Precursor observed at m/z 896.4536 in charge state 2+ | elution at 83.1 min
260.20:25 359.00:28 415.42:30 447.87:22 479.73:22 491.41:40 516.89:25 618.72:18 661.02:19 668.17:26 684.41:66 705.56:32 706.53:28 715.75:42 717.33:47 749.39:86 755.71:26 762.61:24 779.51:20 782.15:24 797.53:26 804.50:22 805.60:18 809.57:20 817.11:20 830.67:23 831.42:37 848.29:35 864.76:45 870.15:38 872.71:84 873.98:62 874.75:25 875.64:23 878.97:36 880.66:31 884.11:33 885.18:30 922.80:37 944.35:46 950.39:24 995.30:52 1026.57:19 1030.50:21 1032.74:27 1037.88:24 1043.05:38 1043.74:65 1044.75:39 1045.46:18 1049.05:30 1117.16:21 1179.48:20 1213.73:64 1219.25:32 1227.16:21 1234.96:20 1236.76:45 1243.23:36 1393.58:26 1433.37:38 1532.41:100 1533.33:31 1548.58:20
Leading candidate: DKEPDVLFVGDSMVQL
Posterior probability: 0.99
Competing matches: none in contention
Mods: none
Molecular formula: C79H126N18O27S
Theoretical neutral mass: 1790.8761 Da
Precursor mass error: +9.3 ppm
Backbone bonds with an ion: 7 of 15
From protein: Platelet-activating factor acetylhydrolase IB subunit alpha2 (PAFAH1B2, P68402)
Location: 37-52
Neutral mass: 1790.893 Da
Fragment ions:
- 260.20: y2
- 359.00: y3
- 749.39: y7
- 848.29: y8
- 995.30: y9
- 1548.58: y14
- 684.41: b6
- 797.53: b7
- 944.35: b8
- 1433.37: b13
- 717.33: b13++
- 1532.41: b14
- 1533.33: b14 iso1

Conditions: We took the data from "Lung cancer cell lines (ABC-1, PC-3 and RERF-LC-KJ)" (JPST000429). Species of origin: Homo sapiens. Recorded for this sample: strain: ABC-1; material: cells; health: lung adenocarcinoma. The digestion used trypsin. Instrument and fragmentation method: LTQ Orbitrap, CID. Fragment tolerance: 0.5 m/z.